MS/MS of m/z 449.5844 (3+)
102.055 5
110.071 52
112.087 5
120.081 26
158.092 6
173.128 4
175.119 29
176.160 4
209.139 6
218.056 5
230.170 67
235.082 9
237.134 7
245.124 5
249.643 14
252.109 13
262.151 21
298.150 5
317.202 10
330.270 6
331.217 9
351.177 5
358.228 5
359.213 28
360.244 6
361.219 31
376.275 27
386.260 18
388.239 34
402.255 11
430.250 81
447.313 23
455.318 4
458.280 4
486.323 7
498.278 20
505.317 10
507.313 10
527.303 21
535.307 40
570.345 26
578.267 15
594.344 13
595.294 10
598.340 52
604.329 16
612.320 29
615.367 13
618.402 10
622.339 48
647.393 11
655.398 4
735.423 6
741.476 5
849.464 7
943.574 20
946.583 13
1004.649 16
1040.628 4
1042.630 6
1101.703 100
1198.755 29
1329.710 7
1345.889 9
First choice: (+229.16)-SAFSINHVSR, probability 99%
Mods: a TMT 6/10/11-plex tag on the N-terminus | Formula: C56[13C]4H96N17[15N]O17 | Precursor error: +0.6 ppm | Share of listed intensity explained: 44% | Cleavages seen: 9 of 9 | From protein: SUN domain-containing protein 1 (SUN1, O94901) | Protein positions: 100-109 | Neutral mass: 1345.731 Da | Order taken from the database: none
Ions assigned: 175.119 y1, 262.151 y2, 361.219 y3, 498.278 y4, 249.643 y4^2, 612.320 y5, 317.202 b1, 388.239 b2, 535.307 b3, 622.339 b4, 735.423 b5, 849.464 b6, 158.092 y1-NH3, 245.124 y2-NH3, 595.294 y5-NH3, 298.150 y5-NH3^2, 604.329 b4-H2O, 360.244 a2, 507.313 a3, 594.344 a4, 351.177 int NHV, 110.071 imm(H), 112.087 imm(R-NH3), 120.081 imm(F), 230.170 intact tag

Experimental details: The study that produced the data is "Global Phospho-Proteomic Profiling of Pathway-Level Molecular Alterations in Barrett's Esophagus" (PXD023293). This sample is of Homo sapiens origin. Sample details: material: esophageal biopsy; multiplexed: Barrett's esophagus, paired adjacent normal and non-Barrett's control biopsies. The proteins were cleaved with trypsin. The experiment used Q Exactive HF-X as its mass spectrometer. Fragments with a clear isotope pattern were recalculated as singly charged ions.